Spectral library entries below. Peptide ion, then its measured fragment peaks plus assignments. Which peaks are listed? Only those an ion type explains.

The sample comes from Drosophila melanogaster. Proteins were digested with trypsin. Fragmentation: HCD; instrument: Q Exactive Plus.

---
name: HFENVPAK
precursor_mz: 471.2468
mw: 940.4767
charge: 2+
masses: [70.066,72.082,84.045,84.082,87.056,102.056,110.072,120.081,129.103,130.087,147.113,169.097,169.134,197.129,200.139,201.124,218.150,257.140,285.135,297.192,315.203,391.161,396.166,414.270,462.239,462.728,490.228,528.221,528.313,599.294,627.290,657.358,795.379,804.427]
heights: [65,48,32,33,3,17,100,14,53,19,40,5,12,8,3,6,9,22,29,4,50,4,3,3,6,6,3,11,6,9,32,15,6,19]
assignment: ["Imm-P","Imm-V","Imm-E-H2O","Imm-K-NH3","Imm-N","Imm-E","Imm-H","Imm-F","y1-H2O","y1-NH3","y1","int. PA","int. VP-CO","int. VP","y2-H2O","y2-NH3","y2","a2","b2","y3-H2O","y3","int. FEN","b3-H2O","y4","precursor-H2O^2+","precursor-NH3^2+","int. FENV","b4","y5","a5","b5","y6","b7","y7"]
Estimated confidence: almost certain, 99%

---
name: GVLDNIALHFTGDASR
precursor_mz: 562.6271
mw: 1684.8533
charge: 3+
masses: [120.081,129.102,157.097,157.134,175.119,185.129,200.139,201.123,228.135,229.118,230.077,251.151,270.182,298.213,299.171,322.188,328.187,333.188,343.161,414.199,445.710,456.246,502.252,505.236,537.771,585.302,585.801,594.312,606.284,642.821,651.334,700.336,708.847,753.353,756.382,756.882,765.389,890.411,1003.496,1074.533]
heights: [23,100,31,37,7,41,5,8,6,12,8,3,6,13,5,5,5,17,20,10,20,4,10,11,28,4,5,10,19,3,34,7,61,32,4,6,63,35,13,16]
assignment: ["Imm-F","a2","b2","int. IA-CO","y1","int. IA","int. NI-CO","int. LD-CO","int. NI","int. LD","int. DN","int. LH","b3","int. IAL","int. NIA","int. ALH","int. VLD","y3","int. LDN","int. DNIA","y8^2+","int. LDNI","y9^2+","y5","y10^2+","y11-H2O^2+","y11-NH3^2+","y11^2+","y6","y12-NH3^2+","y12^2+","y13-NH3^2+","y13^2+","y7","b15^2+","y14-NH3^2+","y14^2+","y8","y9","y10"]
Estimated confidence: almost certain, 99%

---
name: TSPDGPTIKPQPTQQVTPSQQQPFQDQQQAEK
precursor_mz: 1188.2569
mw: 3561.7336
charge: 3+
masses: [258.144,276.156,347.193,441.210,475.252,554.294,569.267,581.294,603.312,609.790,655.341,673.821,674.323,731.370,751.362,769.376,829.428,829.931,838.434,846.396,879.953,880.454,885.411,888.963,893.923,897.462,944.443,974.452,1036.021,1109.066,1122.037,1122.583,1164.090,1173.089,1173.593,1182.586,1218.575,1320.669,1329.613,1346.642,1397.695,1448.740,1449.740,1457.670,1474.695,1576.804,1581.793,1675.867,1676.868,1689.794,1758.896,1769.815,1776.913,1786.836,1870.861,1887.888,1986.964]
heights: [3,5,12,5,8,5,17,9,4,11,6,3,5,10,10,11,4,6,13,16,7,15,8,17,62,5,22,5,4,5,4,16,7,12,20,8,100,4,12,12,8,7,9,5,10,8,4,14,17,5,6,8,38,57,3,20,4]
assignment: ["a3","y2","y3","int. PSQQ","y4","int. PTQQV","int. PSQQQ","int. PDGPTI","y5","y10^2+","int. PTQQVT","y11^2+","y11^2+ isotope","y6","b8-H2O","b8","b16-H2O^2+","b16-NH3^2+","b16^2+","y7","b17-H2O^2+","b9-NH3","y15-NH3^2+","b17^2+","y15^2+","b9","y16^2+","y8","b20-H2O^2+","b21^2+","y19^2+","b11","b22-H2O^2+","b22^2+","b22^2+ isotope","precursor-NH3^3+","y10","b13","y11-NH3","y11","y24^2+","b14","b14 isotope","y12-NH3","y12","b15","y28^2+","b16","b16 isotope","y14","b17-H2O","y15-NH3","b17","y15","y16-NH3","y16","y17"]
Estimated confidence: almost certain, 99%